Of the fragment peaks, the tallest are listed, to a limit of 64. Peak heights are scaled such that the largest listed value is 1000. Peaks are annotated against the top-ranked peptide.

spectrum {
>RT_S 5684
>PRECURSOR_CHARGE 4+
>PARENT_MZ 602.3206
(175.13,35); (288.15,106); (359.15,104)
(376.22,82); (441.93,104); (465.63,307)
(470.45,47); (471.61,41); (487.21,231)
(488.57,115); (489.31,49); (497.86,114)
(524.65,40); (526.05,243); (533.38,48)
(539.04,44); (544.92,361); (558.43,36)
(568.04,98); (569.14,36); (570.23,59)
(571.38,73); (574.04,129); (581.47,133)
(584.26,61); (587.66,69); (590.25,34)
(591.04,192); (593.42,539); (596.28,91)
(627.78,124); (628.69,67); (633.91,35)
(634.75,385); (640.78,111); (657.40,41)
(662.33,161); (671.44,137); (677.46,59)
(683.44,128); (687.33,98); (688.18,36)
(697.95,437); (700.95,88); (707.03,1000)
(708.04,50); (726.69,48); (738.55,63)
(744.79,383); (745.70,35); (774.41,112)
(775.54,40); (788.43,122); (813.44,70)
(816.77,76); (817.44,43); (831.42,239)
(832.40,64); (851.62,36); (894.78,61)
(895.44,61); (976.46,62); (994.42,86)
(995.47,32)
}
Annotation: y1 = 175.13; y2 = 288.15; y3 = 359.15; y4 = 487.21; y6 = 687.33; y7 = 774.41; y8 = 831.42; y9 = 994.42; y9++ = 497.86; y10++ = 533.38; b8++ = 571.38; b9++ = 627.78; b10++ = 671.44; b11++ = 707.03; b12++ = 788.43; b12+++ = 526.05; b13++ = 816.77; b13+++ = 544.92; b14+++ = 574.04; b16+++ = 640.78; b19+++ = 744.79; y8-H2O = 813.44; y9-H2O = 976.46; b10-H2O++ = 662.33; b11-H2O++ = 697.95; a3 = 596.28; y6 iso1 = 688.18; y7 iso1 = 775.54; y8 iso1 = 832.40; y9 iso1 = 995.47
Peptide call: K[TMT6plex]HEALMSDLSAYGSSIQALR
ID confidence: 85%
Not ruled out: [TMT6plex]-KHEALMSDLSAYGSSIQALR, 10%
Share of listed intensity explained: 60%
Protein: Spectrin alpha chain, non-erythrocytic 1 (SPTAN1, Q13813)
Protein's organism: Homo sapiens
Order not shown by the fragments: K1-D8, S15-I16

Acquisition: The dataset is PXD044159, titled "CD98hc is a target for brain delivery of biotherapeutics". Sample from Homo sapiens. Protease used: trypsin. Precursors were fragmented using CID; instrument: Orbitrap Fusion. Fragment m/z values are accurate only to about 0.5.